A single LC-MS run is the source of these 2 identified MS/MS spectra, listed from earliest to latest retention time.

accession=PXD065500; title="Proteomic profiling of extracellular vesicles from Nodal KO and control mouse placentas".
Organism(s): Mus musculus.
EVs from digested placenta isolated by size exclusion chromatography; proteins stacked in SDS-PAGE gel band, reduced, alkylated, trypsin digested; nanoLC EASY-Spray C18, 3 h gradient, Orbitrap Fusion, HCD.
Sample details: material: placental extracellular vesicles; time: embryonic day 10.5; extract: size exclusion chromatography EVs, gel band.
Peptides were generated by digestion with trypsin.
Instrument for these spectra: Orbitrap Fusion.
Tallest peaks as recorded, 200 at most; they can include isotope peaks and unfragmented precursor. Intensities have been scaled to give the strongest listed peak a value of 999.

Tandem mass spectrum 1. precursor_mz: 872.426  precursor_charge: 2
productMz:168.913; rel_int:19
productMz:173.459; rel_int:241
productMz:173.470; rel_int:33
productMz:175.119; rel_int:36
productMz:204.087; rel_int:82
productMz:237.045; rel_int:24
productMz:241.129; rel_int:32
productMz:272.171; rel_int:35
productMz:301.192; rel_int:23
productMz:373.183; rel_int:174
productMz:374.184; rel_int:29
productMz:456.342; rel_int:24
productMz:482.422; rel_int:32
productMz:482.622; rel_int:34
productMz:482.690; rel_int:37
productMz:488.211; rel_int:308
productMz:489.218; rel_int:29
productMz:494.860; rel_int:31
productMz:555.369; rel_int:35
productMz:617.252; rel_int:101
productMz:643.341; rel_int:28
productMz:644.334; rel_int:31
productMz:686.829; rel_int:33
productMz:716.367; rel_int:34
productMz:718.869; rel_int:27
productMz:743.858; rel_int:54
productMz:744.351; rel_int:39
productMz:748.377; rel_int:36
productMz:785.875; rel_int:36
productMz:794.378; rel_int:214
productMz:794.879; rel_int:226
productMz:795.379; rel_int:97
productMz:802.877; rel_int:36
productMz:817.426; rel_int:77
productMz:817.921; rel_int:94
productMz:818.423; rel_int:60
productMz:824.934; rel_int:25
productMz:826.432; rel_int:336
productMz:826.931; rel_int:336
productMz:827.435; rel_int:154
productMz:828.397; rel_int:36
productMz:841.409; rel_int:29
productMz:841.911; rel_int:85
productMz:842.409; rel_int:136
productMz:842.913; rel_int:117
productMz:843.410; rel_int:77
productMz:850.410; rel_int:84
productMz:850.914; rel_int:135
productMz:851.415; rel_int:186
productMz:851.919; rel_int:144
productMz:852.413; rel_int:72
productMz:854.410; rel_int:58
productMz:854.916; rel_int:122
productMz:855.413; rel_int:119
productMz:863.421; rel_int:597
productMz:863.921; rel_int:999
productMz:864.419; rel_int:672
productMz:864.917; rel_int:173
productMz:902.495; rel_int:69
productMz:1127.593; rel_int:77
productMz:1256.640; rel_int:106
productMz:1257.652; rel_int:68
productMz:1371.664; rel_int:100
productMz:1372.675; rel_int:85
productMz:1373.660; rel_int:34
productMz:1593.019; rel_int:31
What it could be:
* TRDDEPTC[+58.0055]GRPLGIR	90%
From protein: Adipocyte plasma membrane-associated protein (Apmap, Q9D7N9)
Annotated peaks: 175.119 y1 | 555.369 y5 | 1127.593 y10 | 1256.640 y11 | 1371.664 y12 | 743.858 y13²⁺ | 373.183 b3 | 488.211 b4 | 617.252 b5 | 241.129 b2-NH3 | 863.421 p-H2O²⁺ | 863.921 p-NH3²⁺ | 374.184 b3 M+1 | 489.218 b4 M+1 | 744.351 y13²⁺ M+1 | 864.419 p-NH3²⁺ M+1 | 864.917 p-NH3²⁺ M+2 | 1257.652 y11 M+1 | 1372.675 y12 M+1 | 1373.660 y12 M+2

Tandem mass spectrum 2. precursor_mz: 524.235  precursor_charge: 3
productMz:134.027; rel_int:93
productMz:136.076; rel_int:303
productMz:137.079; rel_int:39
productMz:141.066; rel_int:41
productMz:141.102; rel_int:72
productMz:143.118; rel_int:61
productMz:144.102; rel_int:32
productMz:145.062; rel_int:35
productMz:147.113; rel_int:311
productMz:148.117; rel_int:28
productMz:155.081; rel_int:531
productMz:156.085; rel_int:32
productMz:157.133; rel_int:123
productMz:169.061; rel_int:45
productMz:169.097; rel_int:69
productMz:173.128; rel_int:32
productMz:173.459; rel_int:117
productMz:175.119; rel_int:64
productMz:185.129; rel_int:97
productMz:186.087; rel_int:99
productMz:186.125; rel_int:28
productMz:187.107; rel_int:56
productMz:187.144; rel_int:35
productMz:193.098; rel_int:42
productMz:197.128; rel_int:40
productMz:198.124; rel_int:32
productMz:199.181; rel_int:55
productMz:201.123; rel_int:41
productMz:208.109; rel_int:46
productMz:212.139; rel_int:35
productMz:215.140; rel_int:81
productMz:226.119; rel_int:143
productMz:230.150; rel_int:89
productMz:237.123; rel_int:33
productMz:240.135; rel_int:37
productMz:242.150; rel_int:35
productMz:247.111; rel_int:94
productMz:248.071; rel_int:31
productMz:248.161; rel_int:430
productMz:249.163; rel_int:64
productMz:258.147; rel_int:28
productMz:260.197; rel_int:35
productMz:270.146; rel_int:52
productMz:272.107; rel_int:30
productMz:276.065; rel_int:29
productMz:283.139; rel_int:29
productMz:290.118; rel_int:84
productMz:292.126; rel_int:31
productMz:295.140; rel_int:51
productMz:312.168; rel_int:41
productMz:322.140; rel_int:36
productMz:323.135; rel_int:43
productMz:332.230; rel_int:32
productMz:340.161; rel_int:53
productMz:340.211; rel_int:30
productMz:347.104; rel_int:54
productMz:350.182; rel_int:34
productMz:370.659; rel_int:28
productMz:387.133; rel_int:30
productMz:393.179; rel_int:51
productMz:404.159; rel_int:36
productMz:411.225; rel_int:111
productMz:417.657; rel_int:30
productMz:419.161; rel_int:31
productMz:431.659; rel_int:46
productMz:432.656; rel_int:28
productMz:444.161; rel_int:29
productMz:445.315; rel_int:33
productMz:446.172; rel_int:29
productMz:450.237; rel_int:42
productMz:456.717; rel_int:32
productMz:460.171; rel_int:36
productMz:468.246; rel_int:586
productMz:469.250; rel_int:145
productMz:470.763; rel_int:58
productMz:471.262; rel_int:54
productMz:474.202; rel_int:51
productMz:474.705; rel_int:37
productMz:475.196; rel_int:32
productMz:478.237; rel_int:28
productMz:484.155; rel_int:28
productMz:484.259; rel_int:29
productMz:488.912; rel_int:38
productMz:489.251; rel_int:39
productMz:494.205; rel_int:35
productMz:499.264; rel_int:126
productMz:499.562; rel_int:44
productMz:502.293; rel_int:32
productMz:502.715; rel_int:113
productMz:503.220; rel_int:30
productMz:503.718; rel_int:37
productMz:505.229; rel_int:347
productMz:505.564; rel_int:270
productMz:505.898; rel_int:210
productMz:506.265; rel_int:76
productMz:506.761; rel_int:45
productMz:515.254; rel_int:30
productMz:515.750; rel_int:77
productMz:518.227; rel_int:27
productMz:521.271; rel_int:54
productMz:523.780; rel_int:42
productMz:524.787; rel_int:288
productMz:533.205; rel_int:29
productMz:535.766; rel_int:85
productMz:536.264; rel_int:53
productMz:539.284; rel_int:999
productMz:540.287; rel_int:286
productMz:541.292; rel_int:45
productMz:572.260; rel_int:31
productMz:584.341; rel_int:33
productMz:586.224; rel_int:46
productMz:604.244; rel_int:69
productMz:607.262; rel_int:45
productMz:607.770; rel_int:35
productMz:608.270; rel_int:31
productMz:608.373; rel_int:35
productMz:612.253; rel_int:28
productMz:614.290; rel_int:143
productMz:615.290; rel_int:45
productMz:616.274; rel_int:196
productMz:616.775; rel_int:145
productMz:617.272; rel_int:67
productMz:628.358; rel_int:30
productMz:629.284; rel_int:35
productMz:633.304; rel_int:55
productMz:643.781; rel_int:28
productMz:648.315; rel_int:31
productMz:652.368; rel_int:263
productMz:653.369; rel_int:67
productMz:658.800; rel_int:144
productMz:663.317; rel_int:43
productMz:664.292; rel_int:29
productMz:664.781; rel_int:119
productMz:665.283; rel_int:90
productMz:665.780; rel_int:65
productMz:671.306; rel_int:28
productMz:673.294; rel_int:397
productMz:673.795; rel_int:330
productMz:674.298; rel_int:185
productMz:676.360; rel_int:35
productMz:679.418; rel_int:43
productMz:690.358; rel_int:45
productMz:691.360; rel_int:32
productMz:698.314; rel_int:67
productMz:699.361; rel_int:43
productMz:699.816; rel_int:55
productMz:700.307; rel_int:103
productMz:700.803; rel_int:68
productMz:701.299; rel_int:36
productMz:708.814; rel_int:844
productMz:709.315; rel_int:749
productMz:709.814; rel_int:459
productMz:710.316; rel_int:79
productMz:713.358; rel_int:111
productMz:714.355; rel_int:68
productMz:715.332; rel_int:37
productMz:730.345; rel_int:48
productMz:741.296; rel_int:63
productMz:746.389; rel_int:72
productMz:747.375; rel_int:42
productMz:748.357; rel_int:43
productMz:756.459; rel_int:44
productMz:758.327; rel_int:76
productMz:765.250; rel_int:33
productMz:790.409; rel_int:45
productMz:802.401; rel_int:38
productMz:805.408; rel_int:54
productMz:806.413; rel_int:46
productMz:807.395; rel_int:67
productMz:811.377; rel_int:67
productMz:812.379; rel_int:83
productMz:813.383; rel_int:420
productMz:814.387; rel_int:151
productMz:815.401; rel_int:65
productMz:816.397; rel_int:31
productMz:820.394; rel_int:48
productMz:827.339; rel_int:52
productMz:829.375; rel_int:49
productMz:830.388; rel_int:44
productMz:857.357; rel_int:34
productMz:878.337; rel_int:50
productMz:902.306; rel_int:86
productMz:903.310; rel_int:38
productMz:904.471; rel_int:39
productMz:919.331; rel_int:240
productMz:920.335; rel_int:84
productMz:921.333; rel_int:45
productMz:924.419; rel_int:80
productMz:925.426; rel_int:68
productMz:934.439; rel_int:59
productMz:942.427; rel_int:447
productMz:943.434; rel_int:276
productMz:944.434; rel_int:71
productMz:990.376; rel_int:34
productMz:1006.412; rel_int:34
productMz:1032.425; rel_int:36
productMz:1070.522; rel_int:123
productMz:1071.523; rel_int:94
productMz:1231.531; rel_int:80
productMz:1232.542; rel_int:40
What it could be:
* GPANC[+58.0055]KEC[+58.0055]IAGYTK	90%
From protein: Protein disulfide isomerase Creld2 (Creld2, Q9CYA0)
Annotated peaks: 147.113 y1 | 248.161 y2 | 411.225 y3 | 468.246 y4 | 539.284 y5 | 270.146 y5²⁺ | 652.368 y6 | 813.383 y7 | 942.427 y8 | 1070.522 y9 | 535.766 y9²⁺ | 1231.531 y10 | 616.274 y10²⁺ | 673.294 y11²⁺ | 708.814 y12²⁺ | 505.229 y13³⁺ | 155.081 b2 | 226.119 b3 | 340.161 b4 | 919.331 b8 | 460.171 b8²⁺ | 1032.425 b9 | 230.150 y2-H2O | 450.237 y4-H2O | 521.271 y5-H2O | 924.419 y8-H2O | 607.262 y10-H2O²⁺ | 664.292 y11-H2O²⁺ | 664.781 y11-NH3²⁺ | 208.109 b3-H2O | 323.135 b4-NH3 | 484.155 b5-NH3 | 741.296 b7-NH3 | 370.659 b7-H2O²⁺ | 902.306 b8-NH3 | 198.124 a3 | 312.168 a4 | 518.227 p-H2O³⁺ | 141.102 int. PA-CO | 157.133 int. IA-CO | 169.097 int. PA | 185.129 int. IA | 186.087 int. AN | 240.135 int. KE-H2O | 242.150 int. IAG | 248.071 int. NC[+58.0055]-CO | 258.147 int. KE | 276.065 int. NC[+58.0055] | 283.139 int. PAN | 290.118 int. C[+58.0055]K | 292.126 int. AGY | 322.140 int. GYT | 347.104 int. ANC[+58.0055] | 393.179 int. AGYT | 404.159 int. NC[+58.0055]K | 419.161 int. C[+58.0055]KE | 444.161 int. PANC[+58.0055] | 475.196 int. ANC[+58.0055]K | 533.205 int. NC[+58.0055]KE | 572.260 int. PANC[+58.0055]K | 701.299 int. PANC[+58.0055]KE | 136.076 imm. Y | 137.079 imm. Y M+1 | 148.117 y1 M+1 | 156.085 b2 M+1 | 249.163 y2 M+1 | 469.250 y4 M+1 | 505.564 y13³⁺ M+1 | 505.898 y13³⁺ M+2 | 536.264 y9²⁺ M+1 | 540.287 y5 M+1 | 541.292 y5 M+2 | 607.770 y10-H2O²⁺ M+1 | 608.270 y10-H2O²⁺ M+2 | 616.775 y10²⁺ M+1 | 617.272 y10²⁺ M+2 | 653.369 y6 M+1 | 665.283 y11-NH3²⁺ M+1 | 665.780 y11-NH3²⁺ M+2 | 673.795 y11²⁺ M+1 | 674.298 y11²⁺ M+2 | 709.315 y12²⁺ M+1 | 709.814 y12²⁺ M+2 | 710.316 y12²⁺ M+3 | 814.387 y7 M+1 | 815.401 y7 M+2 | 816.397 y7 M+3 | 903.310 b8-NH3 M+1 | 920.335 b8 M+1 | 921.333 b8 M+2 | 925.426 y8-H2O M+1 | 943.434 y8 M+1 | 944.434 y8 M+2 | 1071.523 y9 M+1 | 1232.542 y10 M+1